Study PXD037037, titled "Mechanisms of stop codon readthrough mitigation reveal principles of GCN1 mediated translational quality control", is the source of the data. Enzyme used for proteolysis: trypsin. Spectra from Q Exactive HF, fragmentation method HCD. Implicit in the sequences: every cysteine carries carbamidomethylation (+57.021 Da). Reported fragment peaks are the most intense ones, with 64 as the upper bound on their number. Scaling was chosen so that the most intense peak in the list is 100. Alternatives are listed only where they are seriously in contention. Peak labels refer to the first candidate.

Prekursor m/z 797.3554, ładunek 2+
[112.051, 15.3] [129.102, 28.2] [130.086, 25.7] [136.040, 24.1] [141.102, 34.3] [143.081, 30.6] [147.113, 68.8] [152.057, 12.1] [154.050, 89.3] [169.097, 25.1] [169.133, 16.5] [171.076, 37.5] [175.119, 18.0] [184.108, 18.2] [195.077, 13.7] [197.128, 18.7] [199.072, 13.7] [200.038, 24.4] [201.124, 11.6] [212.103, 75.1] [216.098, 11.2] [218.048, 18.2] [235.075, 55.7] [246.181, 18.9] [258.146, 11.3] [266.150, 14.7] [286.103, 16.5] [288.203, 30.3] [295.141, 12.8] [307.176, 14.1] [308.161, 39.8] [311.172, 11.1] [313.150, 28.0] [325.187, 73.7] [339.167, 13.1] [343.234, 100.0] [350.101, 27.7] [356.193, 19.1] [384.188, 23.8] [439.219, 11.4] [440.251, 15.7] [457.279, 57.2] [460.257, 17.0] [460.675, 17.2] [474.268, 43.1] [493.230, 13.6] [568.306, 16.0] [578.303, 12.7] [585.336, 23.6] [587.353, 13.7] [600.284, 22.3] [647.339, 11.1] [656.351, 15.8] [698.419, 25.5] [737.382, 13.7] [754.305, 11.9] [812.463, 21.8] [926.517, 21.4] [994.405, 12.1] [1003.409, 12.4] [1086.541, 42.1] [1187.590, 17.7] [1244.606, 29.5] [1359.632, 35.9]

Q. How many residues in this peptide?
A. Its length is 14 residues.

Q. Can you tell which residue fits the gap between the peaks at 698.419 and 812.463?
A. The spacing of 114.044 matches asparagine (N), whose residue mass is 114.043.

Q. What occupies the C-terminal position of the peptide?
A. Lysine, K.

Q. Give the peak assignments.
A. y1 at 147.113, y2 at 246.181, y3 at 343.234, y4 at 457.279, y5 at 585.336, y6 at 698.419, y7 at 812.463, y9 at 1086.541, y10 at 1187.590, y11 at 1244.606, y12 at 1359.632, b2 at 235.075, b3 at 350.101, y1-H2O at 129.102, y1-NH3 at 130.086, y4-NH3 at 440.251, y5-NH3 at 568.306, b2-CH4SO at 171.076, b3-CH4SO at 286.103, int. NPV at 311.172, int. NLQ at 356.193

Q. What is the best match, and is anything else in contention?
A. SM(+15.99)DGTCNNLQNPVK [very high]

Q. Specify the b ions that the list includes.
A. b2 and b3.

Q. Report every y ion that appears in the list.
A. y1, y2, y3, y4, y5, y6, y7, y9, y10, y11 and y12.